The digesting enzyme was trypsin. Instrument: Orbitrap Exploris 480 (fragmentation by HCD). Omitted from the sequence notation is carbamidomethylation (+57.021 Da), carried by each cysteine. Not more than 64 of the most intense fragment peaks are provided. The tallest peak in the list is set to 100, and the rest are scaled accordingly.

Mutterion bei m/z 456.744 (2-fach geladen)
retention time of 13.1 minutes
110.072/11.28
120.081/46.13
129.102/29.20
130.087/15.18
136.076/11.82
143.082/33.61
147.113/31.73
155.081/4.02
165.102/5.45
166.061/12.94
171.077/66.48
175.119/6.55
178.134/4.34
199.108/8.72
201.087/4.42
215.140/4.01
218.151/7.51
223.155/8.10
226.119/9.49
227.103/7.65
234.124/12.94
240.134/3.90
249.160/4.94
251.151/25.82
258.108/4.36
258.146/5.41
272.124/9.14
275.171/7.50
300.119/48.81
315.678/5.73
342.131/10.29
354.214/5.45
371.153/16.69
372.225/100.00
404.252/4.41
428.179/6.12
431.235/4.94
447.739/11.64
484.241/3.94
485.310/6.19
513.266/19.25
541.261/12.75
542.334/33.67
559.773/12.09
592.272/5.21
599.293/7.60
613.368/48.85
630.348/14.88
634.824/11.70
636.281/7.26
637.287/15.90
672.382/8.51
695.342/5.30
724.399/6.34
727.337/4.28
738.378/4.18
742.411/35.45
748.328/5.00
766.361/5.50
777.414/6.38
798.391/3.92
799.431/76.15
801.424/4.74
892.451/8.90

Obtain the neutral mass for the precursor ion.
The calculation (m/z − 1.00728) × 2 returns 911.473 Da.

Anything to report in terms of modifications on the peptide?
No, none to report.

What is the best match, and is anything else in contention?
PGTDGIPGAK (almost certain, 99%)

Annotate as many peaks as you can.
ion	m/z
y1	147.11
y2	218.15
y3	275.17
y4	372.23
y5	485.31
y6	542.33
b2	155.08
b4	371.15
b5	428.18
b6	541.26
b8	695.34
b9	766.36
y1-H2O	129.10
y1-NH3	130.09
y3-NH3	258.15
y4-H2O	354.21
y9-NH3	798.39
a6	513.27
a9	738.38
p-H2O^2	447.74
PGA internal	226.12

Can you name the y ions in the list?
y1, y2, y3, y4, y5 and y6.